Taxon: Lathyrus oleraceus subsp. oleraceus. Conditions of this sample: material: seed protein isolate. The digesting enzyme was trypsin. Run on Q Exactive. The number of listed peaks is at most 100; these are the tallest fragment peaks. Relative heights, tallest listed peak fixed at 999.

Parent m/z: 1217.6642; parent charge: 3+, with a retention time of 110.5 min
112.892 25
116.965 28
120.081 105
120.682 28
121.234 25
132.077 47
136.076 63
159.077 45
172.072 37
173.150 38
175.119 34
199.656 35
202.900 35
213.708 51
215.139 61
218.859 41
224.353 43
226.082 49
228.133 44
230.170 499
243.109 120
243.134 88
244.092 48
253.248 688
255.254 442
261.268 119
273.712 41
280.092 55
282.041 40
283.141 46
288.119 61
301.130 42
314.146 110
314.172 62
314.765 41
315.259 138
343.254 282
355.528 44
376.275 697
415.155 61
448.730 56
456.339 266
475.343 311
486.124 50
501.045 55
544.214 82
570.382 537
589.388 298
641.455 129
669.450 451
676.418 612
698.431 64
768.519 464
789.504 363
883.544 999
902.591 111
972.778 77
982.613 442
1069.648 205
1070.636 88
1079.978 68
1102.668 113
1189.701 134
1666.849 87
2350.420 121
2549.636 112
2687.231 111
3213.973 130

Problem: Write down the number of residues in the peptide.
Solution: The peptide is 30 residues long.

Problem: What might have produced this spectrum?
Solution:
#1 (+229.16)-ILNVVDVSYGGENGFNQAIELSAEILSNVK(+229.16) | 99%

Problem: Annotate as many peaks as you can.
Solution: {"F immonium": 120.081, "Y immonium": 136.076, "int SA": 159.077, "int NG": 172.072, "int IE-CO": 215.139, "int EN-H2O": 226.082, "int LN": 228.133, "whole tag": 230.170, "int NQ": 243.109, "int IE": 243.134, "int EN": 244.092, "int SAE": 288.119, "int NQA": 314.146, "int VVD": 314.172, "a1": 315.259, "b1": 343.254, "y1": 376.275, "b2": 456.339, "y2": 475.343, "b3": 570.382, "y3": 589.388, "a4": 641.455, "b4": 669.450, "y4": 676.418, "b5": 768.519, "y5": 789.504, "b6": 883.544, "y6": 902.591, "b7": 982.613, "b8": 1069.648, "y8": 1102.668, "y9": 1189.701}